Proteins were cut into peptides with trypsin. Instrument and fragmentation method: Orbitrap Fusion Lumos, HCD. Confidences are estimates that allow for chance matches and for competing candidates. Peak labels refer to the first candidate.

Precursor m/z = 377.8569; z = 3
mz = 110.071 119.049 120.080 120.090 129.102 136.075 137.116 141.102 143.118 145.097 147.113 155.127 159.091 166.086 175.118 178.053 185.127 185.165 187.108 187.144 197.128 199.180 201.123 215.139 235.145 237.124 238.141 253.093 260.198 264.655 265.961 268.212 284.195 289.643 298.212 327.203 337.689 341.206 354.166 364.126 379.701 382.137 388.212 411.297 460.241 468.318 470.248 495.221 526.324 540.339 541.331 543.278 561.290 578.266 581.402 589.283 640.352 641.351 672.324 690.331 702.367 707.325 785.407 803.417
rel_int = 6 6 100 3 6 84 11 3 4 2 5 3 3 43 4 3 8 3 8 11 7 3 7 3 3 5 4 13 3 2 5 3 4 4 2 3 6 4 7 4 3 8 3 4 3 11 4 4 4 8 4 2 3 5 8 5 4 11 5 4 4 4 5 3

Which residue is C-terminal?
Phenylalanine, symbol F.

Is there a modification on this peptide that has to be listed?
Yes. On the peptide: a heavy SILAC label on K2.

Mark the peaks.
166.086	y1
543.278	y4
672.324	y5
460.241	b4
589.283	b5
702.367	b6
803.417	b7
327.203	b3-H2O
785.407	b7-H2O
561.290	a5
187.144	internal LT-CO
197.128	internal LT-H2O
215.139	internal LT
253.093	internal HD
364.126	internal HDE-H2O
382.137	internal HDE
495.221	internal HDEL
110.071	immonium H
120.080	immonium F
136.075	immonium Y

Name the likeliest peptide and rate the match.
{"AK(+8)HDELTYF": 0.98}

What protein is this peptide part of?
Cystatin-B (CSTB, P04080), residues 90 to 98.